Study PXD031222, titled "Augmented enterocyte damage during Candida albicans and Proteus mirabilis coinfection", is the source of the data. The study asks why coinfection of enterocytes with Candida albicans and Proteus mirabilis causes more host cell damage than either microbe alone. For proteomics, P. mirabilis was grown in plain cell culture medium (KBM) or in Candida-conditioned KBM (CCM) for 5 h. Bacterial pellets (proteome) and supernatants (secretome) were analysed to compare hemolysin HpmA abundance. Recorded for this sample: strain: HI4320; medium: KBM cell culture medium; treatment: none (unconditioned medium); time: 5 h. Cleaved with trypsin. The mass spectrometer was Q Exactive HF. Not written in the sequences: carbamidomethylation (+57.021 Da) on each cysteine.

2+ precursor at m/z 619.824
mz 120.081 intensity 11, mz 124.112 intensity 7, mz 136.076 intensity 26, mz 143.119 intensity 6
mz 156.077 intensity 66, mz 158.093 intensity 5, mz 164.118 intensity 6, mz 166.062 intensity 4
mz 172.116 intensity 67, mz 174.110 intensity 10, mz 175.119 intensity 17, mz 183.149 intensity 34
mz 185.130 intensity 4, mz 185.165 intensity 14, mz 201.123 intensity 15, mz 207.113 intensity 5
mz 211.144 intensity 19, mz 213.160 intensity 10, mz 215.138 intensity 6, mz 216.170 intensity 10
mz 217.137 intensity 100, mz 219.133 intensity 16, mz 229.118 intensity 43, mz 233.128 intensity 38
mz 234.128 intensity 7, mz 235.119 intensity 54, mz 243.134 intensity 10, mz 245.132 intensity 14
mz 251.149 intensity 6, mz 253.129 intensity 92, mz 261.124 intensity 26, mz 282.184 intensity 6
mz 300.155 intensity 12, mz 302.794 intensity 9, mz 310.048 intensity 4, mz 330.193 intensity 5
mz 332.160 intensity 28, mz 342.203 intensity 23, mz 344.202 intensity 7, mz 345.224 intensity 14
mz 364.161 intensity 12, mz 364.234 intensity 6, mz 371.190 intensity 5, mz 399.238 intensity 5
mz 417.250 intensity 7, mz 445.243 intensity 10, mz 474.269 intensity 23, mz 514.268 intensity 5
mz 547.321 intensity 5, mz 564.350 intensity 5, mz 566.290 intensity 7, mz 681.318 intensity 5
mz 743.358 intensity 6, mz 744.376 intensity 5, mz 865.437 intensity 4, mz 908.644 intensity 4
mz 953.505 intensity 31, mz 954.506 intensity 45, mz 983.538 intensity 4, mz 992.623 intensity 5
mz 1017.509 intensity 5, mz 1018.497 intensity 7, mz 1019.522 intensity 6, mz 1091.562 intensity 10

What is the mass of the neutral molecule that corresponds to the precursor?
1237.633 Da = 2 × (m/z − 1.00728).

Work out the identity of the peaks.
156.077 = y(1); 253.129 = y(2); 566.290 = y(5); 681.318 = y(6); 865.437 = y(8); 211.144 = b(2); 445.243 = b(4); 235.119 = y(2)-H2O; 364.161 = y(3)-H2O; 332.160 = y(6)-H2O^2; 183.149 = a(2); 417.250 = a(4); 300.155 = internal ALD; 371.190 = internal ALDA; 136.076 = Y immonium

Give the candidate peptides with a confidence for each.
#1 LPYALDALEPH - 99%

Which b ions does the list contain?
b2 and b4.

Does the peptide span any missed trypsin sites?
Missed cleavages: none.